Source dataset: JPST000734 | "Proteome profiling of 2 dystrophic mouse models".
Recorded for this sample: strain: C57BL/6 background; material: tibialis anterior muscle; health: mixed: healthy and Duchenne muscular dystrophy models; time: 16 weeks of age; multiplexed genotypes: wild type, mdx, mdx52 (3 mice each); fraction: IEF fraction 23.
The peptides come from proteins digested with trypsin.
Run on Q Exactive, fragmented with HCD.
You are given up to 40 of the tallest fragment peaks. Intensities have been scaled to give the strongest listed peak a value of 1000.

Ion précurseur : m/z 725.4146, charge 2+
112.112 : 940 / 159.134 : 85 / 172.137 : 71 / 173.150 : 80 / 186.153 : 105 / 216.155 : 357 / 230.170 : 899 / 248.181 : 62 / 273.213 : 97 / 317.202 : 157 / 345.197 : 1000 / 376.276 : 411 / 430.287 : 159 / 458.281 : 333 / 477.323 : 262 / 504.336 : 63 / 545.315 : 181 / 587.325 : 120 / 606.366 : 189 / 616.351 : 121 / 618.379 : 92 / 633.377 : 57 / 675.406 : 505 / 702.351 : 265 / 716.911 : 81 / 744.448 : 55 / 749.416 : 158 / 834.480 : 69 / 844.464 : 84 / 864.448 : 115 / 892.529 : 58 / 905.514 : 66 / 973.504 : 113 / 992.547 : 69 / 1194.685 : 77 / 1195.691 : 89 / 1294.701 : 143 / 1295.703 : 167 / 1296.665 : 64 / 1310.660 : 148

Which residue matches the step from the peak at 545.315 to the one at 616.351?
Observed 71.036, residue mass 71.037, matched to alanine (A).

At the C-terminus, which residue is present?
K, that is, lysine.

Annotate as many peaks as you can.
376.276 y1 +K[TMT6plex]; 477.323 y2 +T; 606.366 y3 +E; 834.480 y4 +K[Succinyl]; 905.514 y5 +A; 992.547 y6 +S; 345.197 b1 +[TMT6plex]-D; 458.281 b2 +L; 545.315 b3 +S; 616.351 b4 +A; 844.464 b5 +K[Succinyl]; 973.504 b6 +E; 317.202 a1; 430.287 a2; 230.170 cleaved tag

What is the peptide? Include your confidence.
{"[TMT6plex]-DLSAK[Succinyl]ETK[TMT6plex]": "90%"}

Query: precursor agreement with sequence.
m/z calculated: 725.4137. Resulting error: +1.3 ppm.

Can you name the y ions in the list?
y1, y2, y3, y4, y5 and y6.

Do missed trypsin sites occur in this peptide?
It has none.